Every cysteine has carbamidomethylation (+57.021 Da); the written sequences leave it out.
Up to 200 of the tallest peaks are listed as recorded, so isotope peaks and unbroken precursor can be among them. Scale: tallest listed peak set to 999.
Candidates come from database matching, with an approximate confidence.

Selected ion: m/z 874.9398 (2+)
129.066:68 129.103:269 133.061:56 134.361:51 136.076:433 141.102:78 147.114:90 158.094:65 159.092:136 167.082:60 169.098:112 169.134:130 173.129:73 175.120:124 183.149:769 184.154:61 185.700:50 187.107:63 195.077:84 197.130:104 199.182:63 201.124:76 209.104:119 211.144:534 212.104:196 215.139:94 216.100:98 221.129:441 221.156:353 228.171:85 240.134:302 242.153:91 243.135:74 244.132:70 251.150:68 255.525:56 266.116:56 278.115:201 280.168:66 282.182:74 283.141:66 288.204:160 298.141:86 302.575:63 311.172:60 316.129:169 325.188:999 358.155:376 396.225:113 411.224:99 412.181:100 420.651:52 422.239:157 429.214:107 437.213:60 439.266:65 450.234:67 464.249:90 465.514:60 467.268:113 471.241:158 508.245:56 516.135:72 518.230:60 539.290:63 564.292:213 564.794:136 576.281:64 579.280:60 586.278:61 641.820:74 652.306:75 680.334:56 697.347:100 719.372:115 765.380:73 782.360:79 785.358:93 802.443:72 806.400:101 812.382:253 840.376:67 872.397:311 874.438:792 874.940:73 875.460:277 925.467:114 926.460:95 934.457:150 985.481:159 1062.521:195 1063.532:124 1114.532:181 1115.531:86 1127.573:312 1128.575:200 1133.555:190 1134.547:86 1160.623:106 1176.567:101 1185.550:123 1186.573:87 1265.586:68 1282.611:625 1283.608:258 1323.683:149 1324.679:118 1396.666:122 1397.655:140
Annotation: 358.155: y3, 471.241: y4, 586.278: y5, 785.358: y7, 872.397: y8, 985.481: y9, 1114.532: y10, 1185.550: y11, 1282.611: y12, 641.820: y12 2+, 1396.666: y13, 240.134: b3, 467.268: b5, 1265.586: y12-NH3, 450.234: b5-NH3, 439.266: a5, 874.940: precursor 2+, 1115.531: y10 M+1, 1283.608: y12 M+1
Proposed peptides:
1. AAPINPAELSQADIHAM	secure, 99%
Monoisotopic mass: 1747.8563 Da | Error: +5.0 ppm | Cleavages seen: 11 of 16 | Protein match: Alveolin domain containing intermediate filament IMC1 (BN1205_024030, A0A0F7V263) | Location: 420-436 | Termini: one end was not made by the enzyme | Order not shown by the fragments: A1-P3, Q11-A12, H15-M17

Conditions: Source species: Toxoplasma gondii RH. Sample details: strain: RH TIR1; material: tachyzoites grown in human foreskin fibroblasts; genotype: VMP1 auxin-inducible degron, HA-tagged; treatment: no auxin (IAA); time: 48 h post-infection; extract: anti-HA immunoprecipitate. Protein cleavage by trypsin. Note that the data were acquired on Q Exactive HF with HCD fragmentation.